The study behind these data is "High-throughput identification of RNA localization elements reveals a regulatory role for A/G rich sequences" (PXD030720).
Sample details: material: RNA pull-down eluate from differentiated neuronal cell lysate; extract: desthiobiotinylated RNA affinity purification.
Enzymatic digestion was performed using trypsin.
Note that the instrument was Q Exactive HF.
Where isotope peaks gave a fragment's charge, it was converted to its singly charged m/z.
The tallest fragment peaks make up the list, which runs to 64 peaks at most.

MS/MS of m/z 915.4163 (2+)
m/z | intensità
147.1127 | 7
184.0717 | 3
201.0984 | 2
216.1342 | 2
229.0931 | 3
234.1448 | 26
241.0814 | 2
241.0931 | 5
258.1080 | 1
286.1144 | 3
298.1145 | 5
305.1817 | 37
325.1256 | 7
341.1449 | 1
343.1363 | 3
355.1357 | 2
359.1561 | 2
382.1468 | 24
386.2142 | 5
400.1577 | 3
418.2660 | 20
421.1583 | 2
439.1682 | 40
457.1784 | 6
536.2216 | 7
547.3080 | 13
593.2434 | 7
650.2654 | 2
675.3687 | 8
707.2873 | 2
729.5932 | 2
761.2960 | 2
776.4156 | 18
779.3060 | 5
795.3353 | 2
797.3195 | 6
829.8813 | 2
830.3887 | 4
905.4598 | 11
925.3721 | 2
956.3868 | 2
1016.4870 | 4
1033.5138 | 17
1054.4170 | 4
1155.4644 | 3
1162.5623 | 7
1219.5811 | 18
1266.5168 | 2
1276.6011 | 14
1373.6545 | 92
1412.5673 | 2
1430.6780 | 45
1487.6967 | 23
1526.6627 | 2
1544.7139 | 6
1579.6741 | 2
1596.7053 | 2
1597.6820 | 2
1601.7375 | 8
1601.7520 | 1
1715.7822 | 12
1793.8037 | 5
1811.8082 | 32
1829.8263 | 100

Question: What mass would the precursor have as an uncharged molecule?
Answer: 1828.818 Da = 2 × (m/z − 1.00728).

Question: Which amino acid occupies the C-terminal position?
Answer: K, that is, lysine.

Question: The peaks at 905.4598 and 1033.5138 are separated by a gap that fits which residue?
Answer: That is a gap of 128.0540, so it matches glutamine (Q) (residue mass 128.0586).

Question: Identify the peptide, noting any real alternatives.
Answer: GGGGGGGGPGGEQETQELASK
Est. probability: 99%
Competing matches: none

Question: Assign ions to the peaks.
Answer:
m/z 147.11: y1 +K
m/z 234.14: y2 +S
m/z 305.18: y3 +A
m/z 418.27: y4 +L
m/z 547.31: y5 +E
m/z 675.37: y6 +Q
m/z 776.42: y7 +T
m/z 905.46: y8 +E
m/z 1033.51: y9 +Q
m/z 1162.56: y10 +E
m/z 1219.58: y11 +G
m/z 1276.60: y12 +G
m/z 1373.65: y13 +P
m/z 1430.68: y14 +G
m/z 1487.70: y15 +G
m/z 1544.71: y16 +G
m/z 1601.74: y17 +G
m/z 829.88: y18^2 +G
m/z 1715.78: y19 +G
m/z 229.09: b4
m/z 286.11: b5 +G
m/z 343.14: b6 +G
m/z 400.16: b7 +G
m/z 457.18: b8 +G
m/z 797.32: b12
m/z 925.37: b13 +Q
m/z 1054.42: b14 +E
m/z 1155.46: b15 +T
m/z 1412.57: b17 +QE
m/z 216.13: y2-H2O
m/z 1016.49: y9-NH3
m/z 325.13: b6-H2O
m/z 382.15: b7-H2O
m/z 439.17: b8-H2O
m/z 536.22: b9-H2O
m/z 593.24: b10-H2O
m/z 650.27: b11-H2O
m/z 779.31: b12-H2O
m/z 1579.67: b19-NH3
m/z 201.10: a4
m/z 1829.83: p
m/z 258.11: internal EQ
m/z 341.14: internal PGGE
m/z 359.16: internal QET